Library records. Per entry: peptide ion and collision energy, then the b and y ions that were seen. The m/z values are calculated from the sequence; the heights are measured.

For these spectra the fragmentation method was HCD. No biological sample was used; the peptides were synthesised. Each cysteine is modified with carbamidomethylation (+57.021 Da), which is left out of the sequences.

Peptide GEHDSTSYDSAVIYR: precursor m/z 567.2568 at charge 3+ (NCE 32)
> 175.119 41 (y1)
> 275.671 9 (y4++)
> 338.182 29 (y2)
> 439.157 9 (b4)
> 451.266 92 (y3)
> 496.683 7 (b9++)
> 526.189 8 (b5)
> 540.199 6 (b10++)
> 550.335 100 (y4)
> 621.372 46 (y5)
> 627.237 14 (b6)
> 708.404 60 (y6)
> 714.269 29 (b7)
> 823.431 55 (y7)
> 992.359 10 (b9)
> 1079.391 6 (b10)
> 1150.428 15 (b11)

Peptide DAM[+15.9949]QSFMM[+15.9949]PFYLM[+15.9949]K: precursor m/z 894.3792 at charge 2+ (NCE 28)
> 147.113 20 (y1)
> 187.071 6 (b2)
> 294.148 32 (y2)
> 334.107 35 (b3)
> 407.232 39 (y3)
> 462.165 14 (b4)
> 549.197 19 (b5)
> 570.296 24 (y4)
> 696.266 6 (b6)
> 717.364 4 (y5)
> 801.347 10 (y12++)
> 814.417 100 (y6)
> 827.306 14 (b7)
> 961.452 24 (y7)
> 974.342 13 (b8)
> 1092.493 27 (y8)
> 1239.561 18 (y9)
> 1326.593 19 (y10)
> 1454.652 5 (y11)

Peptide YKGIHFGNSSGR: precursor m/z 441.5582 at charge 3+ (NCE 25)
> 175.119 1 (y1)
> 232.140 1 (y2)
> 292.166 7 (b2)
> 300.169 9 (b5++)
> 319.172 3 (y3)
> 362.672 8 (y7++)
> 373.703 4 (b6++)
> 402.214 3 (b7++)
> 406.204 7 (y4)
> 431.202 38 (y8++)
> 459.235 2 (b8++)
> 487.744 3 (y9++)
> 516.255 100 (y10++)
> 520.247 9 (y5)
> 577.269 27 (y6)
> 580.302 43 (y11++)
> 599.330 10 (b5)
> 724.337 17 (y7)
> 861.396 2 (y8)

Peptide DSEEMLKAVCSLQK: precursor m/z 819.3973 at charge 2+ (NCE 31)
> 147.113 25 (y1)
> 203.066 6 (b2)
> 275.171 25 (y2)
> 332.109 19 (b3)
> 388.255 6 (y3)
> 461.151 62 (b4)
> 475.287 19 (y4)
> 589.325 19 (y10++)
> 592.192 44 (b5)
> 635.318 38 (y5)
> 653.846 25 (y11++)
> 705.276 25 (b6)
> 718.368 12 (y12++)
> 734.387 31 (y6)
> 761.884 38 (y13++)
> 805.424 100 (y7)
> 904.408 25 (b8)
> 933.519 81 (y8)
> 1003.477 25 (b9)
> 1046.603 50 (y9)
> 1177.643 25 (y10)
> 1250.539 6 (b11)
> 1306.686 6 (y11)
> 1363.623 12 (b12)
> 1491.682 6 (b13)

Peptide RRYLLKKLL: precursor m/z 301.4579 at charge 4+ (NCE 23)
> 132.102 41 (y1)
> 157.108 8 (b2++)
> 187.144 6 (y3++)
> 238.640 33 (b3++)
> 245.186 4 (y2)
> 251.192 3 (y4++)
> 295.182 100 (b4++)
> 320.215 84 (b7+++)
> 351.724 34 (b5++)
> 357.910 80 (b8+++)
> 373.281 30 (y3)
> 415.772 55 (b6++)
> 479.819 86 (b7++)
> 501.376 16 (y4)

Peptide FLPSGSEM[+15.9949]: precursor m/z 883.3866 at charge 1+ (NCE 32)
> 166.053 15 (y1)
> 261.160 6 (b2)
> 295.096 8 (y2)
> 382.128 7 (y3)
> 439.149 7 (y4)
> 526.181 9 (y5)
> 623.234 100 (y6)
> 718.341 2 (b7)
> 736.318 4 (y7)

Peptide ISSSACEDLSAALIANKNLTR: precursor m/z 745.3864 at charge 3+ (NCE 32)
> 175.119 13 (y1)
> 201.123 47 (b2)
> 276.167 8 (y2)
> 288.155 2 (b3)
> 373.219 2 (y6++)
> 375.187 2 (b4)
> 389.251 7 (y3)
> 408.738 5 (y7++)
> 446.225 3 (b5)
> 465.280 7 (y8++)
> 503.294 22 (y4)
> 521.822 8 (y9++)
> 557.341 8 (y10++)
> 592.859 11 (y11++)
> 631.389 12 (y5)
> 636.375 27 (y12++)
> 692.917 27 (y13++)
> 735.298 2 (b7)
> 745.432 61 (y6)
> 750.431 39 (y14++)
> 814.952 49 (y15++)
> 816.469 100 (y7)
> 850.325 6 (b8)
> 894.967 74 (y16++)
> 923.454 5 (b18++)
> 929.553 74 (y8)
> 974.002 28 (y18++)
> 1017.518 40 (y19++)
> 1042.637 57 (y9)
> 1061.034 37 (y20++)
> 1113.674 54 (y10)
> 1184.711 42 (y11)
> 1192.515 3 (b12)
> 1271.743 57 (y12)
> 1384.827 17 (y13)
> 1499.854 13 (y14)
> 1628.897 7 (y15)
> 1788.927 2 (y16)

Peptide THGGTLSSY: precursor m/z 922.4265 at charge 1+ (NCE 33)
> 182.081 3 (y1)
> 239.114 100 (b2)
> 269.113 5 (y2)
> 296.135 32 (b3)
> 353.157 28 (b4)
> 356.145 7 (y3)
> 454.204 44 (b5)
> 469.229 2 (y4)
> 567.289 39 (b6)
> 654.321 22 (b7)
> 684.320 6 (y7)
> 741.353 10 (b8)
> 821.379 24 (y8)

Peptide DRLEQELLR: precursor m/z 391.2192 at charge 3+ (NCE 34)
> 175.119 100 (y1)
> 193.113 2 (b3++)
> 201.147 2 (y3++)
> 257.635 4 (b4++)
> 272.135 42 (b2)
> 288.203 64 (y2)
> 321.664 2 (b5++)
> 385.219 38 (b3)
> 401.287 53 (y3)
> 514.262 34 (b4)
> 528.812 2 (y8++)
> 530.330 30 (y4)
> 642.321 13 (b5)
> 658.388 4 (y5)
> 771.363 8 (b6)